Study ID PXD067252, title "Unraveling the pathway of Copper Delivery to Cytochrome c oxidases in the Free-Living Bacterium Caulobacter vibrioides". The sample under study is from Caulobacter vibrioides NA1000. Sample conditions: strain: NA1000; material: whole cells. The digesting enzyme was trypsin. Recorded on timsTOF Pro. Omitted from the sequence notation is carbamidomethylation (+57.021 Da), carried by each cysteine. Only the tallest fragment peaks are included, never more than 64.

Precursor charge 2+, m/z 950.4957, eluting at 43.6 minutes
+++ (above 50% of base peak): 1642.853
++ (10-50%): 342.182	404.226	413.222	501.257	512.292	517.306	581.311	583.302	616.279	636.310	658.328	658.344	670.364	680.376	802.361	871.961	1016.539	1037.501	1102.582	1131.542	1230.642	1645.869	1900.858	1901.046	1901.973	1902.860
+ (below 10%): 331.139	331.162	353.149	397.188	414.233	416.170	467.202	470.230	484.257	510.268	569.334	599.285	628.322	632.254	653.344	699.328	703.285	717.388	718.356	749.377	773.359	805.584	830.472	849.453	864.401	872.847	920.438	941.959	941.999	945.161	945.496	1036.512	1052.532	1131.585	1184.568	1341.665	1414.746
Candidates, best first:
  ASVPMLAVDADDVVIGATR: firm
Modified residues: none; Monoisotopic mass: 1898.9772 Da; Matched intensity: 37%; Bond coverage: 9 of 18; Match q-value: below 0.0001; Protein match: AcoR-family transcriptional regulator (CCNA_03694, A0A0H3CC89); Position in protein: 221-239
Marked peaks: {"404.226": "y4", "413.222": "PMLA internal", "512.292": "PMLAV internal", "517.306": "y5", "581.311": "b6-H2O", "670.364": "b7", "830.472": "y8", "941.999": "p-NH3++", "945.496": "y9", "1016.539": "y10", "1131.585": "y11", "1230.642": "y12", "1414.746": "y14", "1642.853": "y16"}